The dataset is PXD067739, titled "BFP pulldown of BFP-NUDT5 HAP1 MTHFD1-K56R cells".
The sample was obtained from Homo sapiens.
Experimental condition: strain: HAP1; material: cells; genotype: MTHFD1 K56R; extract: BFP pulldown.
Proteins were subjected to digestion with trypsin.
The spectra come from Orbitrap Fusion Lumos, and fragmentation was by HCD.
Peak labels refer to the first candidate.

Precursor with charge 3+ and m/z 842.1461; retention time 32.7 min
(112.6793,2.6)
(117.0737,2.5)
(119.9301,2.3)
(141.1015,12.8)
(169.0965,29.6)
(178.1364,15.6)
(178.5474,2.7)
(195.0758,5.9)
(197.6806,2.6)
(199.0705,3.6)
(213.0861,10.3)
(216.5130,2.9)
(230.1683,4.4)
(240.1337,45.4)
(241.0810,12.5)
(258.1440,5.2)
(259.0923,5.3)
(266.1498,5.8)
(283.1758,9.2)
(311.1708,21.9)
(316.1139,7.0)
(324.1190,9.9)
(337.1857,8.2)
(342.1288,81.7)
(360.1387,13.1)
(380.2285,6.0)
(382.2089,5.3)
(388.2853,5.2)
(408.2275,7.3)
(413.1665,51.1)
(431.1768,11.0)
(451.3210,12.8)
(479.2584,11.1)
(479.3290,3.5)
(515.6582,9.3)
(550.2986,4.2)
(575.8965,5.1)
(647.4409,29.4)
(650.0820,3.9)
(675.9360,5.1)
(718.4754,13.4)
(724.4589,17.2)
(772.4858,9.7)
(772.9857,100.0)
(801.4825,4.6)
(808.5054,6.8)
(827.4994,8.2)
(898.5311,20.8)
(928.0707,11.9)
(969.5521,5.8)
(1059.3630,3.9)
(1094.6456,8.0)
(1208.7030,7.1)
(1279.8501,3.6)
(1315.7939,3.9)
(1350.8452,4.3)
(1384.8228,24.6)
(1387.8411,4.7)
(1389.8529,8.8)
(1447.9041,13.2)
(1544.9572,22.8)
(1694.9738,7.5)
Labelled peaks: 141.1015 -> int(AP-CO) | 169.0965 -> int(AP) | 240.1337 -> int(APA) | 241.0810 -> b2-H2O | 259.0923 -> b2 | 266.1498 -> int(APP) | 311.1708 -> int(APAA) | 337.1857 -> int(PAAP) | 342.1288 -> b3-H2O | 360.1387 -> b3 | 413.1665 -> b4-H2O | 431.1768 -> b4 | 451.3210 -> y1 | 479.2584 -> int(PAAPAA) | 575.8965 -> y5++ | 647.4409 -> y3 | 675.9360 -> y7++ | 718.4754 -> y4 | 724.4589 -> y8++ | 772.9857 -> y9++ | 801.4825 -> int(PAEK[TMTpro]A) | 808.5054 -> y10++ | 827.4994 -> int(PPAEK[TMTpro]) | 898.5311 -> int(PPAEK[TMTpro]A) | 928.0707 -> y13++ | 1350.8452 -> y7 | 1447.9041 -> y8 | 1544.9572 -> y9
Possible peptides:
#1 [Acetyl]-SETAPAAPAAAPPAEK[TMTpro]APVK[TMTpro] (confident)
Chemical formula: C101[13C]14H188N24[15N]4O34 | Monoisotopic mass: 2523.4194 Da | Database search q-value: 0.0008 | Protein match: Histone H1.2 (H1-2, P16403) | Residues: 2-21 | Residues whose order the peaks leave open: S1-E2, P5-A7, P8-A10, A14-E15, P18-V19